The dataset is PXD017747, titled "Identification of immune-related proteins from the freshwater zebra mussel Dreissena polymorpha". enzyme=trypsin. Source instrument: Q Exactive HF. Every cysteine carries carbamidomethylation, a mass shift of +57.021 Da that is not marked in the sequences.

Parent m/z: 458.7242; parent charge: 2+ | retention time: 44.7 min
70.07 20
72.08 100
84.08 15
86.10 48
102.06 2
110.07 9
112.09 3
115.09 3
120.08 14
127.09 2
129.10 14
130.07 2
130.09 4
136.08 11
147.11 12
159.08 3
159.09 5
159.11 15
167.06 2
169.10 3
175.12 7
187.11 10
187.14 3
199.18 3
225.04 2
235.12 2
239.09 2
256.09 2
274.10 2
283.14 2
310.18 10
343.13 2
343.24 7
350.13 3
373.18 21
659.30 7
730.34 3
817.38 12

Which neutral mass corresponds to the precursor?
Evaluating 2 × (m/z − 1.00728) gives 915.434 Da.

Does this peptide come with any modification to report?
Modifications to report: none.

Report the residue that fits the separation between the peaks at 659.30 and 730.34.
The spacing of 71.04 matches alanine (A), whose residue mass is 71.04.

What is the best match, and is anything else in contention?
VSASDFYK
How sure: 98%

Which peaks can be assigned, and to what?
72.08 = imm. V, 84.08 = imm. K-NH3, 159.11 = a2+, 129.10 = y1-H2O+, 120.08 = imm. F, 817.38 = y7+, 147.11 = y1+, 136.08 = imm. Y, 187.11 = b2+, 310.18 = y2+, 659.30 = y5+, 130.09 = y1-NH3+, 159.08 = SA internal, 730.34 = y6+, 169.10 = b2-H2O+, 350.13 = SDF internal, 256.09 = ASD-H2O internal, 274.10 = ASD internal

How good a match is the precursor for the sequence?
m/z (calc) = 458.7242; error = +0.1 ppm.